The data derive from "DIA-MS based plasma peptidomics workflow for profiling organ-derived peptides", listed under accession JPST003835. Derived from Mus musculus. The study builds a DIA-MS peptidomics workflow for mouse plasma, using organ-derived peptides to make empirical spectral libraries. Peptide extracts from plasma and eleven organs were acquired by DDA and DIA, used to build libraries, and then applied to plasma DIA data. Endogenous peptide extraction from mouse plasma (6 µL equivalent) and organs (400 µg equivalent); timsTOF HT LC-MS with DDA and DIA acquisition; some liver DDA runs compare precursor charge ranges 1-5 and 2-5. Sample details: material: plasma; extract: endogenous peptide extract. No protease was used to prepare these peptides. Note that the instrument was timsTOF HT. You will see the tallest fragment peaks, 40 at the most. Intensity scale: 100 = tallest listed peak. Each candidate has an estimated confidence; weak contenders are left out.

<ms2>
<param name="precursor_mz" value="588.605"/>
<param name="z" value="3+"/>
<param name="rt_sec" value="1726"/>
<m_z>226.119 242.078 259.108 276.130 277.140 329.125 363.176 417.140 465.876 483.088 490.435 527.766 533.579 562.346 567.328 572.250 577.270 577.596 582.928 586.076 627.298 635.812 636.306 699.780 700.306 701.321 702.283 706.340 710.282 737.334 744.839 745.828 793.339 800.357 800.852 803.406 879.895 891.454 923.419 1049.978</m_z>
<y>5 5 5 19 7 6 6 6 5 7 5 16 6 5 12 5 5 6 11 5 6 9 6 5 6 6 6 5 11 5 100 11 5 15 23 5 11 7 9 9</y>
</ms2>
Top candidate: FQSMTDYGKDLMEKA 90%
Chemical formula: C76H118N18O26S2
Explained intensity: 59%
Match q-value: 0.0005
Source protein: Apolipoprotein A-II (Apoa2, P09813)
Observed mass: 1762.793 Da
Residues whose order the peaks leave open: F1-Q2, T5-D6, G8-K9, D10-A15
Peaks accounted for:
706.340  y6
891.454  y8
527.766  y9++
635.812  y11++
701.321  y12++
744.839  y13++
276.130  b2
710.282  b6
627.298  y11-NH3++
800.357  y14-NH3++
259.108  b2-NH3
700.306  b12-H2O++
582.928  precursor-NH3+++
800.852  y14-NH3++ iso1